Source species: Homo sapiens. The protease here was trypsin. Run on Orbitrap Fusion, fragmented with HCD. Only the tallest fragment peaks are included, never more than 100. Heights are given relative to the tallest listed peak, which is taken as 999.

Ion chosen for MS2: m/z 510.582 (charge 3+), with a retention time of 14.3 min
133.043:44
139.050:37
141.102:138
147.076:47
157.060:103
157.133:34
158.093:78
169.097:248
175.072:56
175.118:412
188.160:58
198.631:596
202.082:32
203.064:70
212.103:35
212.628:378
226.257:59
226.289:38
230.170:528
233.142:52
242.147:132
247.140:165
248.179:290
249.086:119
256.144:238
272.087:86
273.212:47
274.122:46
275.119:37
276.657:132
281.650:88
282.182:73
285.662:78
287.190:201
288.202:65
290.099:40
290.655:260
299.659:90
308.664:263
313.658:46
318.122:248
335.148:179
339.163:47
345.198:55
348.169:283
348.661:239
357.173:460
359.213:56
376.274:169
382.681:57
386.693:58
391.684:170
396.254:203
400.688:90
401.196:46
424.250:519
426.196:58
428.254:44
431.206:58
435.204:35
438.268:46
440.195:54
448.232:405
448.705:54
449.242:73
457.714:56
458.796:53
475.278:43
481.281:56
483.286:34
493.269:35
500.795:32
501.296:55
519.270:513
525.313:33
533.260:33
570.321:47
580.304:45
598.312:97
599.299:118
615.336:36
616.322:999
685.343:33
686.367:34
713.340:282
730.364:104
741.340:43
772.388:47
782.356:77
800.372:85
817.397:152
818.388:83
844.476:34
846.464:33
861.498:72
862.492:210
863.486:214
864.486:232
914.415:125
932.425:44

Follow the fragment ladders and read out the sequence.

Charge 3+ and m/z 510.582 put the neutral mass of the precursor at 1528.724 Da.

y series, read from the C-terminus, beginning at water plus a proton (19.018):
y1 175.118: +156.100 = R
y2 335.148: +160.030 = C(+57.02)
y3 448.232: +113.084 = L/I
y4 519.270: +71.038 = A
y5 616.322: +97.052 = P
y6 730.364: +114.042 = N
y7 817.397: +87.033 = S
y8 932.425: +115.028 = D
Delta (MH+ - last y): 597.31 = a stretch that the mass alone does not identify

Take a proton (1.007) as the start and read the b series from the N-terminus:
b1 287.190: +286.183 = G with the terminal +229.16
b2 424.250: +137.060 = H
b4 598.312: +174.062 = possibly S + S
b5 713.340: +115.028 = D
b6 800.372: +87.032 = S
b7 914.415: +114.043 = N

Partial sequence: [+229.1629]-GH[174.062]DSNPALC[+57.0215]R. Mass does not tell L from I, so L stands for either.

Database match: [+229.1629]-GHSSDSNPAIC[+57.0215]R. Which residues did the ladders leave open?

The gap of 174.062 is SS, calculated 174.064.
Peptide mass: 1528.726 Da (calculated).

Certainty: 99%
Fragment ions: imm C(cam) (133.043), int(PA-CO) (141.102), int(SS-CO) (147.076), int(SS-H2O) (157.060), y1-NH3 (158.093), int(PA) (169.097), int(SS) (175.072), y1 (175.118), int(SN) (202.082), int(SD) (203.064), int(NP) (212.103), b2 2+ (212.628), tag ion (230.170), b3-H2O 2+ (247.140), b3 2+ (256.144), int(SSD-H2O) (272.087), int(IC[+57.0215]) (274.122), int(PAI) (282.182), b1 (287.190), int(SSD) (290.099), b4-H2O 2+ (290.655), b4 2+ (299.659), y5 2+ (308.664), y2-NH3 (318.122), y2 (335.148), b5-H2O 2+ (348.169), b5 2+ (357.173), b6-H2O 2+ (391.684), a2 (396.254), b6 2+ (400.688), b2 (424.250), y3-NH3 (431.206), y3 (448.232), b7-H2O 2+ (448.705), b7 2+ (457.714), a3 (483.286), b3-H2O (493.269), y4 (519.270), a4 (570.321), b4-H2O (580.304), b4 (598.312), y5-NH3 (599.299), y5 (616.322), a5 (685.343), b5 (713.340), y6 (730.364), b6-H2O (782.356), b6 (800.372), y7 (817.397), b7 (914.415), y8 (932.425)